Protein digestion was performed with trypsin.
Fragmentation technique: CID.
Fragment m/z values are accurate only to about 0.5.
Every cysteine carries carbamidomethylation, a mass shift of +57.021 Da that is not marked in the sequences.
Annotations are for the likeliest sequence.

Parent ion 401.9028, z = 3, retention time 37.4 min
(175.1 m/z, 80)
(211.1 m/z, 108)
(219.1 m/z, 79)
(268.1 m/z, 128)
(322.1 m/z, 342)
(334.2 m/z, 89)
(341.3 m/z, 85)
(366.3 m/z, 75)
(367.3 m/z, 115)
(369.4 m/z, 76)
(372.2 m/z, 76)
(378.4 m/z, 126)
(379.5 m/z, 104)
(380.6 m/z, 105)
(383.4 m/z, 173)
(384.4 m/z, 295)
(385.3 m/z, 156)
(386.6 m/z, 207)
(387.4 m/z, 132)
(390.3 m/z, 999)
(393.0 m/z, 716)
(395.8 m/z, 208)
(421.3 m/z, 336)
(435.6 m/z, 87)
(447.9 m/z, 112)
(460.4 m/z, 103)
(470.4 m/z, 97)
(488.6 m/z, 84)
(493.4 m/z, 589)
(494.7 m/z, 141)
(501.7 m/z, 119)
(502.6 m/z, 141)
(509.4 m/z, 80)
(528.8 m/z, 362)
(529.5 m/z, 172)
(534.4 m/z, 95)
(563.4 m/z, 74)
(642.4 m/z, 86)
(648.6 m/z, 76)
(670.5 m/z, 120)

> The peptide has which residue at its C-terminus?
R (arginine).

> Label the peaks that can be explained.
322.1: y2 +HR[Label:13C(6)15N(4)] | 421.3: y3 +V | 534.4: y4 +I | 493.4: y8++ | 528.8: y9++ +A | 219.1: b2 +FA | 334.2: b3 +D | 470.4: b4 +K[Label:13C(6)15N(2)] | 670.5: b6 +VT | 383.4: b7-H2O++

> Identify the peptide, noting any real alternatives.
  FADK[Label:13C(6)15N(2)]VTIVHR[Label:13C(6)15N(4)] 99%